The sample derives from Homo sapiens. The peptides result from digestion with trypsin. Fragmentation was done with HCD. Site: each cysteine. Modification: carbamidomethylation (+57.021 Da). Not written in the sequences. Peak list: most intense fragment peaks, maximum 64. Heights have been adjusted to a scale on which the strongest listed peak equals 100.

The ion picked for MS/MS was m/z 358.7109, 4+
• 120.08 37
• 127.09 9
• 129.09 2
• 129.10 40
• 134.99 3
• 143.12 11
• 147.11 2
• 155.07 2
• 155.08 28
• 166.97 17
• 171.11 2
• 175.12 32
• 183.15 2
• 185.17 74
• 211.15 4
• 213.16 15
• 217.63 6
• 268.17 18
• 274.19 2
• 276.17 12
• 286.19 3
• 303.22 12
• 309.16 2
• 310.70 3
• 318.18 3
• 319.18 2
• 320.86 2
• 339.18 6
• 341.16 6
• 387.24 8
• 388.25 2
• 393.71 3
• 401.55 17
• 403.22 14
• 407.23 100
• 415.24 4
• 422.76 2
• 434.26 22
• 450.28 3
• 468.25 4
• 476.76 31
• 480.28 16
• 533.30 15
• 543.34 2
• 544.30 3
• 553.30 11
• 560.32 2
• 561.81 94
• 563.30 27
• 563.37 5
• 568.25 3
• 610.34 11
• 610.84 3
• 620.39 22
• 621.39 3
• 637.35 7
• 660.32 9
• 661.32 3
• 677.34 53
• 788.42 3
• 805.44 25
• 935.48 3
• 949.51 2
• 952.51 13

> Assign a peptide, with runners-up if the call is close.
LVPGLFKNEMKR
Certainty: 0.99

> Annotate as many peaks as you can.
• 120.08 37 [immonium F]
• 127.09 9 [int PG-CO]
• 129.09 2 [?]
• 129.10 40 [?]
• 134.99 3 [?]
• 143.12 11 [int GL-CO]
• 147.11 2 [?]
• 155.07 2 [?]
• 155.08 28 [int PG]
• 166.97 17 [?]
• 171.11 2 [int GL]
• 175.12 32 [y1+]
• 183.15 2 [?]
• 185.17 74 [a2+]
• 211.15 4 [?]
• 213.16 15 [b2+]
• 217.63 6 [y3++]
• 268.17 18 [int PGL]
• 274.19 2 [?]
• 276.17 12 [int FK]
• 286.19 3 [y2-NH3+]
• 303.22 12 [y2+]
• 309.16 2 [?]
• 310.70 3 [?]
• 318.18 3 [int GLF]
• 319.18 2 [?]
• 320.86 2 [?]
• 339.18 6 [y5++]
• 341.16 6 [?]
• 387.24 8 [?]
• 388.25 2 [?]
• 393.71 3 [?]
• 401.55 17 [?]
• 403.22 14 [y6++]
• 407.23 100 [y10+++]
• 415.24 4 [int PGLF]
• 422.76 2 [?]
• 434.26 22 [y3+]
• 450.28 3 [?]
• 468.25 4 [y7-NH3++]
• 476.76 31 [y7++]
• 480.28 16 [?]
• 533.30 15 [y8++]
• 543.34 2 [?]
• 544.30 3 [?]
• 553.30 11 [y9-NH3++]
• 560.32 2 [?]
• 561.81 94 [y9++]
• 563.30 27 [y4+]
• 563.37 5 [?]
• 568.25 3 [?]
• 610.34 11 [y10++]
• 610.84 3 [?]
• 620.39 22 [?]
• 621.39 3 [?]
• 637.35 7 [?]
• 660.32 9 [y5-NH3+]
• 661.32 3 [?]
• 677.34 53 [y5+]
• 788.42 3 [y6-NH3+]
• 805.44 25 [y6+]
• 935.48 3 [y7-NH3+]
• 949.51 2 [?]
• 952.51 13 [y7+]